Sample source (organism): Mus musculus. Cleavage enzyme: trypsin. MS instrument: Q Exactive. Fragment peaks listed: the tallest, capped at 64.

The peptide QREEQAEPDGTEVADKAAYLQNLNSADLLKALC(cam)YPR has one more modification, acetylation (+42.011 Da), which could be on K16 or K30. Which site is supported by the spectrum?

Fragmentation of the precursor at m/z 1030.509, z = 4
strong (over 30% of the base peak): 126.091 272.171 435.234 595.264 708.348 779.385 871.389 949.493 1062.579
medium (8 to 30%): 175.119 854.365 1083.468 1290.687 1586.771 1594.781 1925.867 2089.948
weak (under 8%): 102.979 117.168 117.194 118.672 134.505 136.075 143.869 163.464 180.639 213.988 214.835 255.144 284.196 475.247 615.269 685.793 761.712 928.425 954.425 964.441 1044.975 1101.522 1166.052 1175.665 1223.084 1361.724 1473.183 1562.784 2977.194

The site that agrees with y7 at 949.493, y8 at 1062.579 and y10 at 1290.687 is K30 and not K16. Assigned site K30: QREEQAEPDGTEVADKAAYLQNLNSADLLK(ac)ALC(cam)YPR.

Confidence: near certain, 98%
Ions assigned: K(ac)-NH3 immonium at 126.09; Y immonium at 136.08; y1 at 175.12; y2-NH3 at 255.14; y2 at 272.17; internal LK(ac) at 284.20; y3 at 435.23; y7^2 at 475.25; y4 at 595.26; b12^2 at 685.79; y5 at 708.35; y6 at 779.39; b7-NH3 at 854.37; b7 at 871.39; y7 at 949.49; b19^2 at 1044.98; y8 at 1062.58; b9 at 1083.47; b20^2 at 1101.52; y9 at 1175.67; y10 at 1290.69; y11 at 1361.72; y13 at 1562.78; b18 at 1925.87